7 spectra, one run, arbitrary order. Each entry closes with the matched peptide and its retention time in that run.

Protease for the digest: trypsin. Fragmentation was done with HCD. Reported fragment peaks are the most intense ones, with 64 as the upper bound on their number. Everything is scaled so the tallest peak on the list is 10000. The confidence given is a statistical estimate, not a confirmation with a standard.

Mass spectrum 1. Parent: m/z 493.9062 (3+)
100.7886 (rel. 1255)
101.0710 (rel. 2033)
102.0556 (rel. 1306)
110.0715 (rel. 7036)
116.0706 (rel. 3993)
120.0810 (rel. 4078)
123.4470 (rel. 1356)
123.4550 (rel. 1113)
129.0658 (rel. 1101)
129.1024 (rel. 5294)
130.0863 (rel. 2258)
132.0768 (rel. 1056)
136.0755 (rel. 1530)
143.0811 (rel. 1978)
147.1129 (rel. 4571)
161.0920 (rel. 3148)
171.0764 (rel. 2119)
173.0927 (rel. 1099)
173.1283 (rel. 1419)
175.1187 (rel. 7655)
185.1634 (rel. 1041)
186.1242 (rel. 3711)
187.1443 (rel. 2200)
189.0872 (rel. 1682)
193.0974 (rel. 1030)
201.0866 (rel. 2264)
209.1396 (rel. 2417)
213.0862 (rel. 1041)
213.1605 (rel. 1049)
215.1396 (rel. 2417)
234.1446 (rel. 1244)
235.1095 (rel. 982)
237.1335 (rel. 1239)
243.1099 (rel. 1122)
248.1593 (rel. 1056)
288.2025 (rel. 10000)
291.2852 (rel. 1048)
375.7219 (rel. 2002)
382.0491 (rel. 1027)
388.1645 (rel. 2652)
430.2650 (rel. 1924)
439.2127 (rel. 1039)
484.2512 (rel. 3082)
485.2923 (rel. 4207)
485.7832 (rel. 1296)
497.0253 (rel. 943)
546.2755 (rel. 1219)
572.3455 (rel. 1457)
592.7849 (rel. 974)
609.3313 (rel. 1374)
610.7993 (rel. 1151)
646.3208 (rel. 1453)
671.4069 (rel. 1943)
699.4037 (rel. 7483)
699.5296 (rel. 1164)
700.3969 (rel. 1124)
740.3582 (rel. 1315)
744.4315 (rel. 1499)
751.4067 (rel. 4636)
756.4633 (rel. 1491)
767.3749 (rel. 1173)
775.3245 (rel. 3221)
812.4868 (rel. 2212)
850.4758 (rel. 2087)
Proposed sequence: STAELTHTNYQSK (99%)
Assigned peaks:
ion	m/z
imm(Q)	101.0710
imm(E)	102.0556
imm(H)	110.0715
y1-H2O	129.1024
y1-NH3	130.0863
imm(Y)	136.0755
y1	147.1129
a2	161.0920
b2-H2O	171.0764
y3-NH3^2+	173.0927
b2	189.0872
y2	234.1446
y7^2+	439.2127
y9^2+	546.2755
y10^2+	610.7993
y11^2+	646.3208
b7	740.3582
Retention time: 34.4 min

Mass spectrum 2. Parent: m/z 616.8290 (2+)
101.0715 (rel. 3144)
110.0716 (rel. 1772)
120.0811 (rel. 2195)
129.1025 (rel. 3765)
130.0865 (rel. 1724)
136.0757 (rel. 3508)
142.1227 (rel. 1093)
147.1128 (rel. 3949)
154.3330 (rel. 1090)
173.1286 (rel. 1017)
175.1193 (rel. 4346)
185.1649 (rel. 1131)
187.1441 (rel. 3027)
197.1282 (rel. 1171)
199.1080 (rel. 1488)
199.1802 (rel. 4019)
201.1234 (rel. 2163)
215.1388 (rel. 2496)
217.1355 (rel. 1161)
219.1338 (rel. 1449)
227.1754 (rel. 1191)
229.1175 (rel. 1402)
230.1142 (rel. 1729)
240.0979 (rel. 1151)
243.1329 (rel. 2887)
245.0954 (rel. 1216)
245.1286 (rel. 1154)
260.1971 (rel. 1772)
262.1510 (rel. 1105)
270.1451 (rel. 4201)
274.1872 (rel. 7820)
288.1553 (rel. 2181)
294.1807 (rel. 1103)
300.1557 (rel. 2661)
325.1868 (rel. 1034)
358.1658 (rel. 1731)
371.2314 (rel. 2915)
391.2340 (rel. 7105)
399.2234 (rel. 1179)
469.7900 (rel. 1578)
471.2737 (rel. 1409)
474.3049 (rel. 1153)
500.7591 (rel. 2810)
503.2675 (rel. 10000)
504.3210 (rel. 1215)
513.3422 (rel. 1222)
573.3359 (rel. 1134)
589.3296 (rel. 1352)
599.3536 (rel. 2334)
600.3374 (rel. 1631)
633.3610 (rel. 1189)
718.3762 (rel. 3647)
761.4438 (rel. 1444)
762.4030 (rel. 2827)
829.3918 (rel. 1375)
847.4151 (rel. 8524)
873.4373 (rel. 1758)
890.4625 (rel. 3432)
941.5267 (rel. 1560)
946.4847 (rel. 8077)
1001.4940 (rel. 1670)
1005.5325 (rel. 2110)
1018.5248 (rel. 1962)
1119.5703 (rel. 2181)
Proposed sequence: ITQQEELPFK (99%)
Assigned peaks:
ion	m/z
imm(Q)	101.0715
imm(F)	120.0811
y1-H2O	129.1025
y1-NH3	130.0865
y1	147.1128
a2	187.1441
b2-H2O	197.1282
b2	215.1388
y2	294.1807
b3-H2O	325.1868
y3	391.2340
y8-H2O^2+	500.7591
y4	504.3210
y5	633.3610
y6	762.4030
y7-NH3	873.4373
y7	890.4625
y8-NH3	1001.4940
y8	1018.5248
y9	1119.5703
Retention time: 70.7 min

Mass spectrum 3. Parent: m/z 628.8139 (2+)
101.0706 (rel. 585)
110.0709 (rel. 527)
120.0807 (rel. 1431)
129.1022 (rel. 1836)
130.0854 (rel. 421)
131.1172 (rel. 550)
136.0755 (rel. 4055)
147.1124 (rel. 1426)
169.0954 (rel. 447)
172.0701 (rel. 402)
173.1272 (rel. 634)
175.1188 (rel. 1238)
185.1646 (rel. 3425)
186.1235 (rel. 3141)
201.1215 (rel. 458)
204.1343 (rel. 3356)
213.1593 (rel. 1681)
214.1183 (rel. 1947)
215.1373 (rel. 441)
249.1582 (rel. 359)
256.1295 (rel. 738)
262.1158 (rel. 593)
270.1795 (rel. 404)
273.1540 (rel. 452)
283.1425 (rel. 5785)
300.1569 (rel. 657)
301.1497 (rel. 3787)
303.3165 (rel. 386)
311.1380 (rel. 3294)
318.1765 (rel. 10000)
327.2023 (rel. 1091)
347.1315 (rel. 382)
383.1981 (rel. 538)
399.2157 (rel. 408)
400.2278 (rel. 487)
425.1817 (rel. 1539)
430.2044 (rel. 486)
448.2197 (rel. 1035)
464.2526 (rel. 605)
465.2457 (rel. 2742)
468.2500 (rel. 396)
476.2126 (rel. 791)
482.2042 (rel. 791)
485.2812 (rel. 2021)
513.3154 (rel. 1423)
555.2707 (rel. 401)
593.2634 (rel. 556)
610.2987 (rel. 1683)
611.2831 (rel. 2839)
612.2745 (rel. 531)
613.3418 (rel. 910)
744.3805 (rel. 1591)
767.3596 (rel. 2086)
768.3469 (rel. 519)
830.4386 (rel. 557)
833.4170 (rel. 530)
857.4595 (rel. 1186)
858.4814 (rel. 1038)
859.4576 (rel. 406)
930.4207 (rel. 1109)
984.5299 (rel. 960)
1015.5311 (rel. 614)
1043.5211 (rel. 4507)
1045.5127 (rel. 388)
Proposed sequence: NVLYPDSSSFK (99%)
Assigned peaks:
ion	m/z
imm(F)	120.0807
y1-H2O	129.1022
y1-NH3	130.0854
imm(Y)	136.0755
y1	147.1124
a2	186.1235
b2	214.1183
b3	327.2023
y4	468.2500
y5	555.2707
y7	767.3596
y8	930.4207
y9	1043.5211
Retention time: 74.4 min

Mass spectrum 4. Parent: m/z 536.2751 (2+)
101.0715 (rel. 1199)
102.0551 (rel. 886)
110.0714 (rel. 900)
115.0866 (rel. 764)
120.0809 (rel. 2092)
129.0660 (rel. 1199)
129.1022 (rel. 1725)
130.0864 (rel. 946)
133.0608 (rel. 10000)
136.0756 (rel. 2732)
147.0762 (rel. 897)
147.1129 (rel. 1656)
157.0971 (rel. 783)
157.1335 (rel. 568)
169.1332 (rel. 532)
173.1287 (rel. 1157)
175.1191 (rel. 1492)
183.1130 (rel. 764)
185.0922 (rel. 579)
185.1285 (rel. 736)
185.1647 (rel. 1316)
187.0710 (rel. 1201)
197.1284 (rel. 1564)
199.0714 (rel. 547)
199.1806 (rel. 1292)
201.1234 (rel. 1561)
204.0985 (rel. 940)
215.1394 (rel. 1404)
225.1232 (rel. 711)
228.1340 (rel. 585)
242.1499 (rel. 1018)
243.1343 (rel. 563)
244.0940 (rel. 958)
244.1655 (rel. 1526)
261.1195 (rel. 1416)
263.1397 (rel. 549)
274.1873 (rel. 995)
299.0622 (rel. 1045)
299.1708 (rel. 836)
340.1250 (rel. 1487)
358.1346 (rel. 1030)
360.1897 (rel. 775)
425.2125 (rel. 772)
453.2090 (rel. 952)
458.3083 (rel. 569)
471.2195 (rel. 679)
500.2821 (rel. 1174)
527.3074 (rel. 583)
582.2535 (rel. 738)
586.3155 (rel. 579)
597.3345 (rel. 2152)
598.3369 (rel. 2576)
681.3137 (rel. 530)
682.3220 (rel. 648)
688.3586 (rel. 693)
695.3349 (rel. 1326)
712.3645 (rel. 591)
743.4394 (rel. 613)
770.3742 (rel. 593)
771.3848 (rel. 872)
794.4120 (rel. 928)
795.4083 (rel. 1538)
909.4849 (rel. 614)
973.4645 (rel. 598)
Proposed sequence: ENNLQLVGAN (99%)
Assigned peaks:
ion	m/z
imm(Q)	101.0715
a1	102.0551
y1	133.0608
y2-NH3	187.0710
y2	204.0985
VGA internal	228.1340
b2	244.0940
y3	261.1195
b3-H2O	340.1250
b3	358.1346
y4	360.1897
b4-H2O	453.2090
b4	471.2195
b5-NH3	582.2535
b6-NH3	695.3349
b6	712.3645
b7-NH3	794.4120
Retention time: 78.0 min

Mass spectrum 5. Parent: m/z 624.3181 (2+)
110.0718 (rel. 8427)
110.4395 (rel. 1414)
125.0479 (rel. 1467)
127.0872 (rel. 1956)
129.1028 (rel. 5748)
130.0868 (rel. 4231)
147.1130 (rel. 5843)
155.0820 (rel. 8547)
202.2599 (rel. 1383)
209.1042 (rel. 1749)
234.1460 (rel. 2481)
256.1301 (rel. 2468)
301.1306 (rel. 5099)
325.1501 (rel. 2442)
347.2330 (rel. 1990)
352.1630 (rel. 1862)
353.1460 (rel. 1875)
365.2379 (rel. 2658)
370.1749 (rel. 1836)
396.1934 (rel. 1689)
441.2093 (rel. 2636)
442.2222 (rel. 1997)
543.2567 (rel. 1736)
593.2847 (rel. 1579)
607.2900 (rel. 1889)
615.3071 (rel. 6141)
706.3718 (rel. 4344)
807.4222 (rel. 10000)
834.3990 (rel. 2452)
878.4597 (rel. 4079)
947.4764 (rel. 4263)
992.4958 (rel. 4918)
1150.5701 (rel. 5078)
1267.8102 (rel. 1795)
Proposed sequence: PGTNATGNSTSIK (99%)
Assigned peaks:
ion	m/z
a2	127.0872
y1-H2O	129.1028
y1-NH3	130.0868
y1	147.1130
b2	155.0820
b3	256.1301
y3	347.2330
b4-H2O	352.1630
b4-NH3	353.1460
b4	370.1749
b5	441.2093
parent-H2O^2+	615.3071
y7	706.3718
y8	807.4222
y9	878.4597
y10	992.4958
y12	1150.5701
Retention time: 29.1 min

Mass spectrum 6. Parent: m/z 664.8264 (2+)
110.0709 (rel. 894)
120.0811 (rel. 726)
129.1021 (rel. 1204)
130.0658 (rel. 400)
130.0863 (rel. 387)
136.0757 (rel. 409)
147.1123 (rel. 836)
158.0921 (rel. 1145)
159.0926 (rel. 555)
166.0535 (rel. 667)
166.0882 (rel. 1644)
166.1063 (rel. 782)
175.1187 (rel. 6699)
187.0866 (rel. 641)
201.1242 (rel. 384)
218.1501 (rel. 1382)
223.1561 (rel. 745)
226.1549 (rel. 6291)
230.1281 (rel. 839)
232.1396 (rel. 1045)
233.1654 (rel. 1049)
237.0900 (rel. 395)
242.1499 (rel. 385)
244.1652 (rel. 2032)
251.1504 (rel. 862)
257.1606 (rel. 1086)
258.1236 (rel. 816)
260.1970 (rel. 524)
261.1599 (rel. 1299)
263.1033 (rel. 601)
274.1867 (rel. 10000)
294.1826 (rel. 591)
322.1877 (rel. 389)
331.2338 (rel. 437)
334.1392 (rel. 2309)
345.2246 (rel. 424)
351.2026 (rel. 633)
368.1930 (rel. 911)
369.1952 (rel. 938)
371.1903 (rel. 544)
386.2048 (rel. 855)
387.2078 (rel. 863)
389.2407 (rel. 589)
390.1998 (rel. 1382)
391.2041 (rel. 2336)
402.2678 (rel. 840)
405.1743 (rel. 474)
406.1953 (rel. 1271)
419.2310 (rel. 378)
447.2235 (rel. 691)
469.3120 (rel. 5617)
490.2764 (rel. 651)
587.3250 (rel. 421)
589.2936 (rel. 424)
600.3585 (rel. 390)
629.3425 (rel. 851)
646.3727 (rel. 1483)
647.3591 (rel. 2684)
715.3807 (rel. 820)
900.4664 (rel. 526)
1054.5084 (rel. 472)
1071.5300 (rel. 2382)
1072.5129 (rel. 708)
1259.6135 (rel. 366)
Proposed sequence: AWGNGQQNQLGR (99%)
Assigned peaks:
ion	m/z
y1-NH3	158.0921
imm(W)	159.0926
y1	175.1187
a2	230.1281
y2	232.1396
b2	258.1236
y3	345.2246
y5	587.3250
y6	715.3807
y8	900.4664
y10-NH3	1054.5084
y10	1071.5300
Retention time: 48.6 min

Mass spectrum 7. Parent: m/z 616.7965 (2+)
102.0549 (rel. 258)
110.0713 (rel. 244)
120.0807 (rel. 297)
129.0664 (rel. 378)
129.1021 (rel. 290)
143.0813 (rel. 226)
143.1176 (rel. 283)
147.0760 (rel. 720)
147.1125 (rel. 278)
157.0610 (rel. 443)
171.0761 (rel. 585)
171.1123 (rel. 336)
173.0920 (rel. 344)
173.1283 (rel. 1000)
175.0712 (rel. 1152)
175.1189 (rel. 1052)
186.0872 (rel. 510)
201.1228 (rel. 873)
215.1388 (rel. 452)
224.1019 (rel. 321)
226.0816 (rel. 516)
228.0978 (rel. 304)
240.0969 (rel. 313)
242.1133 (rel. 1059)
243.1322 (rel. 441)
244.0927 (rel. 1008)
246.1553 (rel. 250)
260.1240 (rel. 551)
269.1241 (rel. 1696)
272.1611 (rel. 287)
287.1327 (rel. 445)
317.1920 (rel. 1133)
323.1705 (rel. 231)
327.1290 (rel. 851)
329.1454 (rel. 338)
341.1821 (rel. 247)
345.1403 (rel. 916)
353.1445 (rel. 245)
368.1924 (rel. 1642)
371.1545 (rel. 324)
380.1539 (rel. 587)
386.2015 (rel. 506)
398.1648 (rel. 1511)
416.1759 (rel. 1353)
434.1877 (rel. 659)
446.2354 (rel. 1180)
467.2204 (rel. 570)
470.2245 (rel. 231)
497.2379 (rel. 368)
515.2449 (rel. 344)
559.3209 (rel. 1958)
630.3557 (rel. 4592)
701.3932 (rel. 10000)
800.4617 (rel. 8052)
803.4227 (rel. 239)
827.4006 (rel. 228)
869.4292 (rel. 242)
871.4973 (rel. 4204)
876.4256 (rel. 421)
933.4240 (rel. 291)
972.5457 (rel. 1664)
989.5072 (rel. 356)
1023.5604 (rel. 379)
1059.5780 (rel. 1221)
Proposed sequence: GGETEEAQQKR (95%)
Assigned peaks:
ion	m/z
imm(E)	102.0549
y1	175.1189
b3-H2O	226.0816
b3	244.0927
b4-H2O	327.1290
b4	345.1403
y4	559.3209
y5	630.3557
y8	989.5072
Retention time: 65.0 min